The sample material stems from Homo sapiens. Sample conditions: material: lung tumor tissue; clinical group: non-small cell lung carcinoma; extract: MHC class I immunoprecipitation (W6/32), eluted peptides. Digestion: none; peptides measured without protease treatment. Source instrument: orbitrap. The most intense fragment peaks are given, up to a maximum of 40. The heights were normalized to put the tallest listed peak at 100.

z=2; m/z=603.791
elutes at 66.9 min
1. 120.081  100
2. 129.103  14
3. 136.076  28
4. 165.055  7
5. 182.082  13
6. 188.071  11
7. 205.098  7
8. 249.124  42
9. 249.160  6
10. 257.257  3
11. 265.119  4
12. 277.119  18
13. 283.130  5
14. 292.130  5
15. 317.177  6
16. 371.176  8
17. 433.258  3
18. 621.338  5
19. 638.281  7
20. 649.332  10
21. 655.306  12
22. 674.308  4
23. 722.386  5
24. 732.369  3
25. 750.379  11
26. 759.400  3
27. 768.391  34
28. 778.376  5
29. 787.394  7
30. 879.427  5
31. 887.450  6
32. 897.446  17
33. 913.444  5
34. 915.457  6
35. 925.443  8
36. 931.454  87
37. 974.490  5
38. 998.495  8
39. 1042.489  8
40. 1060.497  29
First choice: TESREALQSW
Match probability: 90%
Mods: none
Calculated mass: 1205.5677 Da
Share of listed intensity explained: 9%
Backbone bonds with an ion: 4 of 9
From protein: Rhotekin (RTKN, Q9BST9)
Taxon: Homo sapiens
Neutral mass: 1205.567 Da
Residues the ladder does not order: T1-A6
Annotated peaks: y1 = 205.10, y2 = 292.13, b6 = 674.31, b7 = 787.39, b8 = 915.46, b8-H2O = 897.45, a7 = 759.40
Looks chimeric with: FEYIRSETY/2 at m/z 604.28, with y1 = 182.08, b2 = 277.12, y2 = 283.13, y5 = 655.31, y6 = 768.39, b7 = 925.44, y7 = 931.45, y8 = 1060.50